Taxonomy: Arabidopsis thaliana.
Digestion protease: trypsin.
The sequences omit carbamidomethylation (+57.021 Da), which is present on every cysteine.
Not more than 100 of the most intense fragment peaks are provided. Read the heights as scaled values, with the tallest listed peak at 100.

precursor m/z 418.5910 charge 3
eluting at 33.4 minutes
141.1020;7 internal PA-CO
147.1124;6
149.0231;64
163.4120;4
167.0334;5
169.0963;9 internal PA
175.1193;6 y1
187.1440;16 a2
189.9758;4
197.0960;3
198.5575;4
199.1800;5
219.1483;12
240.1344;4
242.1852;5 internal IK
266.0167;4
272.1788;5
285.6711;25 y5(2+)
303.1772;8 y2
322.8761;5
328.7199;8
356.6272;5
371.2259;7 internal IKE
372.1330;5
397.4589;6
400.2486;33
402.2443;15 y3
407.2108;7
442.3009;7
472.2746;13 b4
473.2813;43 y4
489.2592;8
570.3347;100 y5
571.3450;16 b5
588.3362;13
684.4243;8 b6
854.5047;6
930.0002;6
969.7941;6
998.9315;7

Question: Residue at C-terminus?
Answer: Arginine (R)

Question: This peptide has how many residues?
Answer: Number of residues: 11.

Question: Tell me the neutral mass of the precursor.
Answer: Using (m/z − 1.00728) × 3, the mass is 1252.751 Da.

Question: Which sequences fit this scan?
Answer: {"TIKEVLPAVQR": "near certain, 99%"}

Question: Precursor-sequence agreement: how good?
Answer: Referenced to the computed m/z of 418.5907, the error is +0.7 ppm.

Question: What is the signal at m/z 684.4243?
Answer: The ion b6 gives the peak at m/z 684.4243; it corresponds to the first 6 residues (TIKEVL), charge 1+.

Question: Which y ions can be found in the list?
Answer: y1, y2, y3, y4 and y5.

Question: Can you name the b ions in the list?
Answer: b4, b5 and b6.